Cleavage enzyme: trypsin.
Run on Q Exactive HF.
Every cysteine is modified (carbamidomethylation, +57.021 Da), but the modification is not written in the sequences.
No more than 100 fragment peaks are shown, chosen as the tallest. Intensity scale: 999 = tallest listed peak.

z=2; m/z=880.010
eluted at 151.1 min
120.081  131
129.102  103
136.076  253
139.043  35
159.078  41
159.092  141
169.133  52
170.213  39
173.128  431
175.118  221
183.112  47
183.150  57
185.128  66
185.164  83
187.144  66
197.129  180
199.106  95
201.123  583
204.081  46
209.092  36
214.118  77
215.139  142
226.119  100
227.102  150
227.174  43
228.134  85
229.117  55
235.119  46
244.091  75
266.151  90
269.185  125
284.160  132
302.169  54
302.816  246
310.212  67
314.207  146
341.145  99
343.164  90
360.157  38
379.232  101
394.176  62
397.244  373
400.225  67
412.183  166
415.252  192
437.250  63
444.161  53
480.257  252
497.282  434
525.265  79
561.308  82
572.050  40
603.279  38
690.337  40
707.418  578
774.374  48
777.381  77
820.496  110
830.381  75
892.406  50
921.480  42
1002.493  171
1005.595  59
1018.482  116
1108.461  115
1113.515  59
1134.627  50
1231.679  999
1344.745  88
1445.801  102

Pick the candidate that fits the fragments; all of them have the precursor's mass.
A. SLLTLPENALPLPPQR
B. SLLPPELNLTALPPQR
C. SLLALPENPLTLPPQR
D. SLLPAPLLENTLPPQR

SLLTLPENALPLPPQR, listed as A. A count of matched b and y ions gives 13 for A, 6 for B, 6 for C and 6 for D.

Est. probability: 0.99
Fragment ions:
173.128: a(2)
175.118: y(1)
183.112: b(2)-H2O
185.128: internal AL
187.144: internal LT-CO
197.129: internal LT-H2O
199.106: internal PE-CO
201.123: b(2)
209.092: internal PE-H2O
215.139: internal LT
226.119: internal PQ
227.102: internal PE
227.174: internal LL
244.091: internal EN
314.207: b(3)
341.145: internal PEN
397.244: b(4)-H2O
400.225: y(3)
412.183: internal PENA
415.252: b(4)
480.257: y(4)-NH3
497.282: y(4)
525.265: internal PENAL
707.418: y(6)
820.496: y(7)
1005.595: y(9)
1134.627: y(10)
1231.679: y(11)
1344.745: y(12)
1445.801: y(13)